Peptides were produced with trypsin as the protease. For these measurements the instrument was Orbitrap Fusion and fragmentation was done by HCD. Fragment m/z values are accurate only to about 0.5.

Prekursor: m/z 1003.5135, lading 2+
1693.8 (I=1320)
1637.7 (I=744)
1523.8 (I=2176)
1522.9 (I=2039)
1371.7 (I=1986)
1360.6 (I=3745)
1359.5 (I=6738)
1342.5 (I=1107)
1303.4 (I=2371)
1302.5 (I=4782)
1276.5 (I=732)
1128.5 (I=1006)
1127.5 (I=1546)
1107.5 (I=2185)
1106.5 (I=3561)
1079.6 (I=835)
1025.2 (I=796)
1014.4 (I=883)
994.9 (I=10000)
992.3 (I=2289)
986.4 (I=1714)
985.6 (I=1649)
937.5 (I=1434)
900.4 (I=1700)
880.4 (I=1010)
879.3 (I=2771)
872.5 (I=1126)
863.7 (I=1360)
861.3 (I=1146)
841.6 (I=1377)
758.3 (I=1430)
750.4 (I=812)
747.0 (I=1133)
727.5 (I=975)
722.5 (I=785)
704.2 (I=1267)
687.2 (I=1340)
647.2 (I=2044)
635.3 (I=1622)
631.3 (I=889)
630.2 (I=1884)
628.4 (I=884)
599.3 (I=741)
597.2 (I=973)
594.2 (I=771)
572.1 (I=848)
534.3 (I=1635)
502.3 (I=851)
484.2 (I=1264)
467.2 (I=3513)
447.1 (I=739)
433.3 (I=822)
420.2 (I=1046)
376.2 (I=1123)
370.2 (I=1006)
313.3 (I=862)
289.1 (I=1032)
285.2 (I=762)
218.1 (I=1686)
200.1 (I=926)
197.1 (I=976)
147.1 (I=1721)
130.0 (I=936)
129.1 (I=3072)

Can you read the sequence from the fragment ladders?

Since the precursor at m/z 1003.5135 has charge 2+, its neutral mass is 2005.012 Da.

The y ladder begins at 19.018 (water plus a proton) and is read from the C-terminus:
y1 147.1: +128.1 = K/Q
y2 218.1: +71.0 = A
y3 289.1: +71.0 = A
y4 376.2: +87.1 = S
y5 433.3: +57.1 = G
y6 534.3: +101.0 = T
y7 635.3: +101.0 = T
y8 750.4: +115.1 = D
y9 879.3: +128.9 = E
y10 992.3: +113.0 = L/I
y11 1106.5: +114.2 = N
y13 1302.5: +196.0 = possibly P + V
y14 1359.5: +57.0 = G
y15 1522.9: +163.4 = Y
y17 1693.8: +170.9 = possibly G + N
Beyond the last y ion, up to the whole peptide (MH+): 312.2 = a mass that would fit R + R

b-ion series, N-terminus onward, starting at 1.007 (a proton):
b2 200.1: +199.1 = possibly A + K/Q
b3 313.3: +113.2 = L/I
b4 370.2: +56.9 = G
b5 484.2: +114.0 = N
b6 647.2: +163.0 = Y
b7 704.2: +57.0 = G
b9 900.4: +196.2 = possibly P + V
b10 1014.4: +114.0 = N
b11 1127.5: +113.1 = L/I
b13 1371.7: +244.2 = possibly D + E, or F + P, or L/I + M, or M(+15.99) + P

Reading, N- to C-terminus: <gap 199.1>LGNYG<gap 196.2>NLEDTTGSAA(K/Q) (unresolved stretches are given as masses). Leu and Ile weigh the same, so both are written L.

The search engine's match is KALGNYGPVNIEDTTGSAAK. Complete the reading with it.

- KA: calculated 199.132, observed 199.1
- PV: calculated 196.121, observed 196.2
Peptide mass: 2005.012 Da (calculated).

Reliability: 99%
Assignments: 147.1 [y1], 218.1 [y2], 289.1 [y3], 376.2 [y4], 433.3 [y5], 534.3 [y6], 635.3 [y7], 750.4 [y8], 879.3 [y9], 992.3 [y10], 1106.5 [y11], 1302.5 [y13], 1359.5 [y14], 1522.9 [y15], 1693.8 [y17], 200.1 [b2], 313.3 [b3], 370.2 [b4], 484.2 [b5], 647.2 [b6], 704.2 [b7], 900.4 [b9], 1014.4 [b10], 1127.5 [b11], 1371.7 [b13], 129.1 [y1-H2O], 861.3 [y9-H2O], 594.2 [y12-H2O++], 467.2 [b5-NH3], 630.2 [b6-NH3], 687.2 [b7-NH3], 285.2 [a3], 872.5 [a9], 631.3 [b6-NH3 13C], 880.4 [y9 13C], 1107.5 [y11 13C], 1128.5 [b11 13C], 1303.4 [y13 13C], 1360.6 [y14 13C], 1523.8 [y15 13C]